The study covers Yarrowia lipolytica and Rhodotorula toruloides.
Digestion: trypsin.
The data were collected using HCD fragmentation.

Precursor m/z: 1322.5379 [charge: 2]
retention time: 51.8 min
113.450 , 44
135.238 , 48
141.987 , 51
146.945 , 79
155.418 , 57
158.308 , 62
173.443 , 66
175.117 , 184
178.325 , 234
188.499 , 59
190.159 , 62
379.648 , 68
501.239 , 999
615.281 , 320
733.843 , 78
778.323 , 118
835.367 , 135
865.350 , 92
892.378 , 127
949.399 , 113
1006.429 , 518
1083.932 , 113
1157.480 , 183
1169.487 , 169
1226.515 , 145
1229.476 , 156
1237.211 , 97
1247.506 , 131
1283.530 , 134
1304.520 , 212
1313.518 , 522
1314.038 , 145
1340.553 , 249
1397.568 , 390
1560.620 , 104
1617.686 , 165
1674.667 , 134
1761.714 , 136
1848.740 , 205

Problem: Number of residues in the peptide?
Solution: A total of 29 residues.

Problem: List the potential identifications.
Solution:
#1 GEGSFGGGFSSGGYGGGGYGGGGYNPNDR | confident, 99%

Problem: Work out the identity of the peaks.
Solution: 175.117 y1+ | 501.239 y4+ | 615.281 y5+ | 778.323 b9-H2O+ | 835.367 y7+ | 865.350 b10-H2O+ | 892.378 y8+ | 949.399 y9+ | 1006.429 y10+ | 1083.932 y24++ | 1157.480 y25++ | 1169.487 y11+ | 1226.515 y12+ | 1229.476 b14-H2O+ | 1247.506 b14+ | 1283.530 y13+ | 1304.520 b15+ | 1313.518 precursor-H2O++ | 1314.038 precursor-NH3++ | 1340.553 y14+ | 1397.568 y15+ | 1560.620 y16+ | 1617.686 y17+ | 1674.667 y18+ | 1761.714 y19+ | 1848.740 y20+

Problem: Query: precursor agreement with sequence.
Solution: The deviation from the calculated m/z of 1322.5396 is -1.3 ppm.

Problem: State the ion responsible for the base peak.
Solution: That peak, m/z 501.239, is y4+: the last 4 residues (PNDR), charge 1+.

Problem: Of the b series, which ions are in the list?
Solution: b14 and b15.